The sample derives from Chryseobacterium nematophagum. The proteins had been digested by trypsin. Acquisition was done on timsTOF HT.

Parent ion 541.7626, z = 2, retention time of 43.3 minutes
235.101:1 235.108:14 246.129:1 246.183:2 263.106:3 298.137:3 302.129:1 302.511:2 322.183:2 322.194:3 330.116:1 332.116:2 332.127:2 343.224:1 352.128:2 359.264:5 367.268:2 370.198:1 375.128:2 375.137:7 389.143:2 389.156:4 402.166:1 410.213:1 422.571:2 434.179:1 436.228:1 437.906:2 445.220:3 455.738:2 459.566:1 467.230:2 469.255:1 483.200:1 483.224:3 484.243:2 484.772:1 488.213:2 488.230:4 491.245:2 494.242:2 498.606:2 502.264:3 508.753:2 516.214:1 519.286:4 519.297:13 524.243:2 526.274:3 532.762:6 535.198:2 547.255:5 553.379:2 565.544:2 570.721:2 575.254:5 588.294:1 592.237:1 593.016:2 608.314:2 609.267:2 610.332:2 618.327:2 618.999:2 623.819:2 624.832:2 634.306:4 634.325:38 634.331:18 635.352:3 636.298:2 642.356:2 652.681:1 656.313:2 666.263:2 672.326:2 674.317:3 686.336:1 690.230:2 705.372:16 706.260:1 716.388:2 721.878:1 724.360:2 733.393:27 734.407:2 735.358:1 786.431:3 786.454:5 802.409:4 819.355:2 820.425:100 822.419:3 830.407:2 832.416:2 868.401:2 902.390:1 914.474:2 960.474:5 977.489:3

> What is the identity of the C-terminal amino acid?
Lysine, symbol K.

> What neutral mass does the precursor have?
From (m/z − 1.00728) × 2 we get 1081.511 Da.

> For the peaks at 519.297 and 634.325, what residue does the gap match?
With a residue mass of 115.027, aspartate (D) matches the gap of 115.028.

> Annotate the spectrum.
[(246.18, "y2 +VK"), (359.26, "y3 +L"), (519.30, "y4 +C[Carbamidomethyl]"), (634.33, "y5 +D"), (733.39, "y6 +V"), (820.43, "y7 +S"), (484.24, "y8++ +F"), (263.11, "b2 +DF"), (502.26, "y4-NH3"), (802.41, "y7-H2O"), (332.13, "b3-H2O"), (706.26, "b6-H2O"), (235.11, "a2"), (532.76, "prec-H2O++"), (375.14, "internal VDC[Carbamidomethyl]")]

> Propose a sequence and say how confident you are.
DFSVDC[Carbamidomethyl]LVK (almost certain, 99%)